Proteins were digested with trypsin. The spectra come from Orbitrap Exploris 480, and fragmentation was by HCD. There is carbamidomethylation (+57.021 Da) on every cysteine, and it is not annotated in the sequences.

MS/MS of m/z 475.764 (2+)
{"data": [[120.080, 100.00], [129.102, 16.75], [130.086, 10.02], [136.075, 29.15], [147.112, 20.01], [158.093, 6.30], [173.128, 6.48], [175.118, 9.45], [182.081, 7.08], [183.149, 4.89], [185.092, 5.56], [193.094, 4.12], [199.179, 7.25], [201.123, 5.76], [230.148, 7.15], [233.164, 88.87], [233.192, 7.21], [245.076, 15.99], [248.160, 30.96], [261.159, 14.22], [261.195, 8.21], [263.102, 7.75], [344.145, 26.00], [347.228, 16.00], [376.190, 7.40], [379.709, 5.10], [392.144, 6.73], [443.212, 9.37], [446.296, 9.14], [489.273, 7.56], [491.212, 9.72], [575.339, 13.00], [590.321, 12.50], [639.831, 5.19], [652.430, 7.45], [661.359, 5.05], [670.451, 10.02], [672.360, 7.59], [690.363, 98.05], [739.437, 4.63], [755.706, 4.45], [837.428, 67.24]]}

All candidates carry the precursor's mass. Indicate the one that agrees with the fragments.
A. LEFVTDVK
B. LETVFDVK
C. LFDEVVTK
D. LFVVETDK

C

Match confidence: very strong, 99%
Interpreted peaks:
120.080 → immonium F
129.102 → y1-H2O
130.086 → y1-NH3
147.112 → y1
173.128 → int VT-CO
201.123 → int VT
230.148 → y2-H2O
233.164 → a2
245.076 → int DE
248.160 → y2
261.159 → b2
263.102 → int FD
344.145 → int DEV
347.228 → y3
376.190 → b3
392.144 → int FDE
443.212 → int DEVV
446.296 → y4
491.212 → int FDEV
575.339 → y5
672.360 → y6-H2O
690.363 → y6
837.428 → y7